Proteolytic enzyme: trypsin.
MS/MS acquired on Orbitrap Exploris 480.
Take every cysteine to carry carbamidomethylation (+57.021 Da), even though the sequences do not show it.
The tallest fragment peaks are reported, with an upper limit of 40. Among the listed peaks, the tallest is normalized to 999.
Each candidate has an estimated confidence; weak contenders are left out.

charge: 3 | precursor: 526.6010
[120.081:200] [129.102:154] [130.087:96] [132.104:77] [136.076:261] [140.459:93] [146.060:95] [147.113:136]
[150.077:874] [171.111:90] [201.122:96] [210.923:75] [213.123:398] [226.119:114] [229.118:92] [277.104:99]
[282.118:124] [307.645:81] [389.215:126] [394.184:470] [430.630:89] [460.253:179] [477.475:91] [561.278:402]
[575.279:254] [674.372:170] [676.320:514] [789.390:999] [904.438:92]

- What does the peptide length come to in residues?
  15 amino acid residues.

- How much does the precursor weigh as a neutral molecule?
  1576.781 Da, calculated as (m/z − 1.00728) × 3.

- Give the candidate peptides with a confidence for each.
  RYPSGLDITDAGANK 99%

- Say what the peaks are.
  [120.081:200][n/a] [129.102:154][y1-H2O] [130.087:96][y1-NH3] [132.104:77][n/a] [136.076:261][imm(Y)] [140.459:93][n/a] [146.060:95][n/a] [147.113:136][y1]
[150.077:874][n/a] [171.111:90][n/a] [201.122:96][internal-LD-CO] [210.923:75][n/a] [213.123:398][n/a] [226.119:114][n/a] [229.118:92][internal-LD] [277.104:99][n/a]
[282.118:124][n/a] [307.645:81][n/a] [389.215:126][y4] [394.184:470][n/a] [430.630:89][n/a] [460.253:179][y5] [477.475:91][n/a] [561.278:402][b5]
[575.279:254][y6] [674.372:170][n/a] [676.320:514][y7] [789.390:999][b7] [904.438:92][y9]

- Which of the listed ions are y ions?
  y1, y4, y5, y6, y7 and y9.

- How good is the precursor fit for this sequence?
  Since the calculated m/z is 526.6021, the error works out to -2.1 ppm.

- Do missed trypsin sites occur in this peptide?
  Yes: after R1 (1 in all).